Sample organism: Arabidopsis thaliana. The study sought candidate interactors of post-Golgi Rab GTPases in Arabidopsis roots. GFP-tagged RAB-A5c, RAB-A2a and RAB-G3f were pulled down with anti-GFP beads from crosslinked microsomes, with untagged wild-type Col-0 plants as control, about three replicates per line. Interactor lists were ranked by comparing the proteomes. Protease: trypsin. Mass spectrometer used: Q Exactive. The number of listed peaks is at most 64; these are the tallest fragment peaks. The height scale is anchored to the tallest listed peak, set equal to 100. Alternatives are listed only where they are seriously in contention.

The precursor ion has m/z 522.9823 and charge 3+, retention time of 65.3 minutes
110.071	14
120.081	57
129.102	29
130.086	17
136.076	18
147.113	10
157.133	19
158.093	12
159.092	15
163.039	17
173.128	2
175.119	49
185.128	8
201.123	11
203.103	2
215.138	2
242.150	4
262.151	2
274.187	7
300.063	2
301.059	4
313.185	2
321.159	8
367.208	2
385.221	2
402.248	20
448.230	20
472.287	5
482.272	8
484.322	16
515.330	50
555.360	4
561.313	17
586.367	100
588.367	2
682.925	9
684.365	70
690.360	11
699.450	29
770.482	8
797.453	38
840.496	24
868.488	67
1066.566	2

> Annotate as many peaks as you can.
175.12 (y1), 274.19 (y2), 402.25 (y3), 515.33 (y4), 586.37 (y5), 699.45 (y6), 770.48 (y7), 682.93 (y12++), 203.10 (b2), 472.29 (b4), 684.37 (b6), 797.45 (b7), 868.49 (b8), 158.09 (y1-NH3), 385.22 (y3-NH3), 840.50 (a8), 157.13 (int LA-CO), 185.13 (int LA), 215.14 (int TL), 242.15 (int LQ), 313.19 (int ALQ), 482.27 (int LRPD)

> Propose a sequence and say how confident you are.
TTLRPDLAIALQVR, secure

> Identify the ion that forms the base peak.
At m/z 586.367: y5, corresponding to the last 5 residues (ALQVR), charge 1+.

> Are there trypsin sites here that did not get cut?
No, none.

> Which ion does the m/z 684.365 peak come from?
The peak at m/z 684.365 comes from b6, that is, the first 6 residues (TTLRPD), charge 1+.